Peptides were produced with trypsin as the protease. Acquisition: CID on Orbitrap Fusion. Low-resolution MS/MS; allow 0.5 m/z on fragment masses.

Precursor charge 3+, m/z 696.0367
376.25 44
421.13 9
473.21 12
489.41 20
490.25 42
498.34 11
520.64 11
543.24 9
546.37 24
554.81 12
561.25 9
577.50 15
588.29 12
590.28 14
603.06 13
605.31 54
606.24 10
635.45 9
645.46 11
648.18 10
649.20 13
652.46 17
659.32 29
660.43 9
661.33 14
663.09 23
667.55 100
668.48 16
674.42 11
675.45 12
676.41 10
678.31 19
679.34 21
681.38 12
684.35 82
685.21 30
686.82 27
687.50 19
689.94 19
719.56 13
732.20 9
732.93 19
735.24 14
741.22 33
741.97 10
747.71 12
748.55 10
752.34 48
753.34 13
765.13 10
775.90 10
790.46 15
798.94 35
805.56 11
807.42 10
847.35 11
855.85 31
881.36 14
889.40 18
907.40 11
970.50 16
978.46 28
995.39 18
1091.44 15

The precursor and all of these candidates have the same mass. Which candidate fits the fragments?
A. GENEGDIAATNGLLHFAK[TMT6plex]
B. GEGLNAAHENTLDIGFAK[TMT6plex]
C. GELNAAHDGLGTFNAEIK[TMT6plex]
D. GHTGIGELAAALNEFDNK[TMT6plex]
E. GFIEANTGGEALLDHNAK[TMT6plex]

D
Matching b and y ions: 3 for A, 4 for B, 7 for C, 22 for D and 8 for E.

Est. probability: 90%
Fragment annotation: 376.25: y1; 473.21: y2-NH3; 490.25: y2; 498.34: y6++; 546.37: b12++; 588.29: y3-NH3; 605.31: y3; 606.24: y3 iso1; 661.33: y10++; 667.55: b14++; 741.22: b15++; 752.34: y4; 753.34: y4 iso1; 798.94: b16++; 855.85: b17++; 881.36: y5; 889.40: b10-H2O; 907.40: b10; 978.46: b11; 995.39: y6